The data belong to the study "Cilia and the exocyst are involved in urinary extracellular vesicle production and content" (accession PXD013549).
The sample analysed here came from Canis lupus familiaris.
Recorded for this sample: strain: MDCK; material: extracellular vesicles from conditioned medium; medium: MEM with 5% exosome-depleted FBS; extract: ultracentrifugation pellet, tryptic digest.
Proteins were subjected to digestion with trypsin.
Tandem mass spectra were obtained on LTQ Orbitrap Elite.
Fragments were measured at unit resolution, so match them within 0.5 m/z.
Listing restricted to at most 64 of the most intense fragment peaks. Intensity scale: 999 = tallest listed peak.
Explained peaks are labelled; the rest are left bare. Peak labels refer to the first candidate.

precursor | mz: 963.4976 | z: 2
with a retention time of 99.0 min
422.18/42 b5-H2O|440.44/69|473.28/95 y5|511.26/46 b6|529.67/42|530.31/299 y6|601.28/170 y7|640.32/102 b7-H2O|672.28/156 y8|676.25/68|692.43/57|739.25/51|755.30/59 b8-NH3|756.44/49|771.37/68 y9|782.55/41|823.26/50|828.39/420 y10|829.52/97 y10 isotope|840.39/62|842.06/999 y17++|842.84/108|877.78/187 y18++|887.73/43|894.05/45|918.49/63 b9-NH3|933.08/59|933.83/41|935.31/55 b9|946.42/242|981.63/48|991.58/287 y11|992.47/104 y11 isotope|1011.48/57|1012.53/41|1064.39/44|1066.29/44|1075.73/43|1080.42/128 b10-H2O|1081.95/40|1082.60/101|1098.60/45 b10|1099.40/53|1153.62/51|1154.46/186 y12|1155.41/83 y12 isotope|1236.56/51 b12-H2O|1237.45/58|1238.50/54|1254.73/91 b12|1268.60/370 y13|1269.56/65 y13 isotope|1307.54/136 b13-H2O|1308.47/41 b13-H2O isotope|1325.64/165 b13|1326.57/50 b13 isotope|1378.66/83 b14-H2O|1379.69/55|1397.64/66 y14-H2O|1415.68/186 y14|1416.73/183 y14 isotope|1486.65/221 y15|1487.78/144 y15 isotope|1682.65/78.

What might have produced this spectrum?
ATAPVAFNYYGVAAGPAASK
Reliability: near certain
Alternatives: none found

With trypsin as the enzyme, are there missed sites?
No missed cleavages.

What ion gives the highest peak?
That peak, m/z 842.06, is y17++: the last 17 residues (PVAFNYYGVAAGPAASK), charge 2+.